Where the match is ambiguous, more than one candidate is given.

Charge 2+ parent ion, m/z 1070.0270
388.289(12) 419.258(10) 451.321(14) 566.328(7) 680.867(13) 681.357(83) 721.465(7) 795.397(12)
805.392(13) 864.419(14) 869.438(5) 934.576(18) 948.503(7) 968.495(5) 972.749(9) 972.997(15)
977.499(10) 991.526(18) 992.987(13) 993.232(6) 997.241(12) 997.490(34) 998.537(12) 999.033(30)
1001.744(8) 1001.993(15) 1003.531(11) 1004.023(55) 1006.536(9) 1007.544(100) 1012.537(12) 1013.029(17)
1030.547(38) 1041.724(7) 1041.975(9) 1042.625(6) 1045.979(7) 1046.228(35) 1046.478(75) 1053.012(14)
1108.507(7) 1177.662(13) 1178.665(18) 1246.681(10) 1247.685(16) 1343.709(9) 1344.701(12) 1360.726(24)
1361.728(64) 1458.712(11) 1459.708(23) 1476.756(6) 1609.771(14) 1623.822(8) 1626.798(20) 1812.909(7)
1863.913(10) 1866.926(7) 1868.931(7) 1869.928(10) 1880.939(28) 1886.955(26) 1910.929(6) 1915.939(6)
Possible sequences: {"[+304.2071]-NFDNS[+79.9663]NENVNRK[+304.2071]": "99%"}
Mods: a TMTpro tag on the N-terminus, phosphorylation on S5 and a TMTpro tag on K12
Chemical formula: C74[13C]14H142N23[15N]4O32P
Error: -0.4 ppm
Share of listed intensity explained: 22%
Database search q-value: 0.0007
Residues the ladder does not order: N6-E7, N8-V9, N10-R11
Peak identities: 419.26 (b1); 451.32 (y1); 566.33 (b2); 680.87 (y9-H3PO4²⁺); 681.36 (b3); 721.47 (y3); 795.40 (b4); 864.42 (b5-H3PO4); 934.58 (y5); 1177.66 (y7); 1178.67 (y7 iso1); 1246.68 (y8-H3PO4); 1360.73 (y9-H3PO4); 1458.71 (y9)

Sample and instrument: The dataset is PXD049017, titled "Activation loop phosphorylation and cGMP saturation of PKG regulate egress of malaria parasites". Derived from Plasmodium falciparum 3D7. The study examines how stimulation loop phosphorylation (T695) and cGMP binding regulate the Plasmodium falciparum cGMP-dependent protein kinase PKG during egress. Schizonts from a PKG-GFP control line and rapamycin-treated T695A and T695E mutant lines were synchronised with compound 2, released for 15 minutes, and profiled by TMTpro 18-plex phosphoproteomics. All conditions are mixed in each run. Experimental condition: strain: 3D7; material: schizonts; treatment: compound 2 for 2 h then washout for 15 min; extract: phosphopeptides (SMOAC TiO2 and Fe-NTA), high pH reversed-phase fraction; tmt mix: PKG-GFP control, pkg T695A and pkg T695E lines (rapamycin treated), 3 biological x 2 technical replicates; fraction: 4. The sample was digested using trypsin. Acquisition: CID on Orbitrap Eclipse.